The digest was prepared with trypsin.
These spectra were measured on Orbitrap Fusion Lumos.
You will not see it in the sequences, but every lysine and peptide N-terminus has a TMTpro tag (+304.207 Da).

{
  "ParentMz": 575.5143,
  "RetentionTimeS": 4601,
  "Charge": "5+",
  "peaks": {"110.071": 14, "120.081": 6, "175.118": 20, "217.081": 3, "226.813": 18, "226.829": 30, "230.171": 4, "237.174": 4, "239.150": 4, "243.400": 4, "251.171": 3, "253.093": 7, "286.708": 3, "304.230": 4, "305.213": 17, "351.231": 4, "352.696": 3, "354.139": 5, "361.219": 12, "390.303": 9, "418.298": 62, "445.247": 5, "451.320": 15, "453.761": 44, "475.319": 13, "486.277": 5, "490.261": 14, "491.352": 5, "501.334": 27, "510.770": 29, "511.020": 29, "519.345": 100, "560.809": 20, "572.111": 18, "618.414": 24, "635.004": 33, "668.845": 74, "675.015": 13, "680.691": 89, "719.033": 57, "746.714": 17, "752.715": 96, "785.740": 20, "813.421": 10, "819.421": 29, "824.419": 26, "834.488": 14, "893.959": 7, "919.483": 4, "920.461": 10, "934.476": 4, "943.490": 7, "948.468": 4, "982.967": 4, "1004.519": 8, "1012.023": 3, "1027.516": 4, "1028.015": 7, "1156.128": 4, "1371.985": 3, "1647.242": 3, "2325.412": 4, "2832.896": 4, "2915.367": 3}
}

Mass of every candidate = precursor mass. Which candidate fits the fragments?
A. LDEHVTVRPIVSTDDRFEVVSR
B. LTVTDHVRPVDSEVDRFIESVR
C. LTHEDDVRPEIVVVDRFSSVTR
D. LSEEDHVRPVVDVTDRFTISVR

LTVTDHVRPVDSEVDRFIESVR, labeled B. The number of matched b and y ions is 4 for A, 18 for B, 5 for C and 4 for D.

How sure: 99%
Peak identities:
imm(H) 110.071
imm(F) 120.081
y1 175.118
int. TD 217.081
int. DH 253.093
tag ion 305.213
int. TDH 354.139
y3 361.219
a1 390.303
b1 418.298
y7-NH3^2+ 445.247
y7^2+ 453.761
b6^2+ 486.277
y4 490.261
a2 491.352
b2-H2O 501.334
b2 519.345
y9^2+ 560.809
precursor-NH3^5+ 572.111
b3 618.414
y16^3+ 635.004
y11^2+ 668.845
y17^3+ 680.691
y18^3+ 719.033
y19^3+ 752.715
y20^3+ 785.740
y21^3+ 819.421
y14^2+ 824.419
b5 834.488
y15-NH3^2+ 893.959
y16-NH3^2+ 943.490
y8-NH3 1004.519
y17-NH3^2+ 1012.023